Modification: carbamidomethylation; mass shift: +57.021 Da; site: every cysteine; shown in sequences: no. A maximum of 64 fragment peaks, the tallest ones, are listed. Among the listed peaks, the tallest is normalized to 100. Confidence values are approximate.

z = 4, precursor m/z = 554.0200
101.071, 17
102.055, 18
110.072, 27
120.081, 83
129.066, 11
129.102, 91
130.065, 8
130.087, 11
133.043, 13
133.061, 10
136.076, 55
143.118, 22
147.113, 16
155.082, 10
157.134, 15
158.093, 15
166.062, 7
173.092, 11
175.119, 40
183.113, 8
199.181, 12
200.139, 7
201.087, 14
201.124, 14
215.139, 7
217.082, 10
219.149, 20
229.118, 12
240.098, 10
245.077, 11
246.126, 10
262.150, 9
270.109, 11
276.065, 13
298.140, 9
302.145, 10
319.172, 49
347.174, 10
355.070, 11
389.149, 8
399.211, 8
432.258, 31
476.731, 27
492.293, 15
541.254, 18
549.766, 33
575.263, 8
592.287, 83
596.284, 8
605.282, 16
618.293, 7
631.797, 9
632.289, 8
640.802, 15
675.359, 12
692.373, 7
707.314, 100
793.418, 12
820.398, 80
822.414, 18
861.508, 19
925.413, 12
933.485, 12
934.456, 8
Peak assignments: 101.071: imm Q, 102.055: imm E, 120.081: imm F, 133.043: imm C(cam), 158.093: y1-NH3, 175.119: y1, 183.113: b2-NH3, 200.139: b2, 201.124: internal ID-CO, 217.082: internal TD, 229.118: internal ID, 245.077: internal DE, 262.150: y2, 276.065: internal DC, 302.145: y3-NH3, 319.172: y3, 347.174: b3, 389.149: internal IDC, 432.258: y4, 476.731: b9^2+, 541.254: b10^2+, 549.766: precursor-NH3^4+, 575.263: y5-NH3, 592.287: y5, 605.282: b11^2+, 631.797: b12-H2O^2+, 632.289: b12-NH3^2+, 640.802: b12^2+, 707.314: y6, 820.398: y7, 933.485: y8
Top candidate: KAM(+15.99)KGFGTDEQAIIDCLGSR (probable)
Modified residues: oxidation on M3 | Molecular formula: C92H153N27O32S2 | Calculated mass: 2212.0616 Da | Precursor error: -4.8 ppm | Explained intensity: 60% | Species: Homo sapiens | Precursor neutral mass: 2212.051 Da

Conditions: Sample from Homo sapiens. Conditions of this sample: material: primary fibroblasts; treatment: interleukin 1-beta; extract: cytoplasmic fraction; method: Q Exactive, data-dependent, label-free. The proteins underwent trypsin digestion. Fragmentation | HCD.